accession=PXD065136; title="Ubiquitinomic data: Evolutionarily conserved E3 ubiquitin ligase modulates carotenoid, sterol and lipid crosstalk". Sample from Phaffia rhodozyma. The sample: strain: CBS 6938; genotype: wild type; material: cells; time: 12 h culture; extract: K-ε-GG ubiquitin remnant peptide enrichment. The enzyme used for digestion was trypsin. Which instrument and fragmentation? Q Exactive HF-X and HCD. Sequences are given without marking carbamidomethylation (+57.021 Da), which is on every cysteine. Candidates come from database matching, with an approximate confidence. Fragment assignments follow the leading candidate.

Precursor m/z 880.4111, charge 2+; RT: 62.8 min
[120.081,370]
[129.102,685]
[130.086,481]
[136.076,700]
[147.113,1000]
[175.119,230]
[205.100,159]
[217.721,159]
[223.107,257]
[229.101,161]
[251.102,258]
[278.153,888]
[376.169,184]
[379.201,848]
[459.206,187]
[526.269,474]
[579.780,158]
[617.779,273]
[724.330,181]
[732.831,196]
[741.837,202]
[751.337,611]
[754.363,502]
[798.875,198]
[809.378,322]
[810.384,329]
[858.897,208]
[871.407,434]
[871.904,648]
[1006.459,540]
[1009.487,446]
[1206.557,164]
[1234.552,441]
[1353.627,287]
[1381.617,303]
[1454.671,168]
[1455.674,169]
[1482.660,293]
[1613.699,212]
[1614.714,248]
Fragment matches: y1+ +K 147.113, y2+ +M 278.153, y3+ +T 379.201, y4+ +F 526.269, y6+ +PM 754.363, y9+ +PGT 1009.487, y14++ 798.875, b2+ +YS 251.102, b6+ 751.337, b9+ +PGT 1006.459, b11+ +PM 1234.552, b11++ 617.779, b12+ +F 1381.617, b13+ +T 1482.660, b13++ 741.837, b14+ +M 1613.699, y1-H2O+ 129.102, y1-NH3+ 130.086, b13-H2O++ 732.831, a2+ 223.107, a11+ 1206.557, a12+ 1353.627, a13+ 1454.671, parent-H2O++ 871.407, parent-NH3++ 871.904, int(PM) 229.101, int(PMF) 376.169, immonium F 120.081, immonium Y 136.076, a13+ isotope 1455.674, b14+ isotope 1614.714
Proposed peptide: YSSEQRPGTPMFTMK
Est. probability: 0.99
Other contenders: nothing close
Modified residues: none
Chemical formula: C76H118N20O24S2
Monoisotopic mass: 1758.8069 Da
Cleavages seen: 8 of 14
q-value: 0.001
Protein: Elongation factor 2 (A0A0F7SHF5)
Protein positions: 747-761
Protein's organism: Phaffia rhodozyma
Measured neutral mass: 1758.808 Da
Termini: one end was not made by the enzyme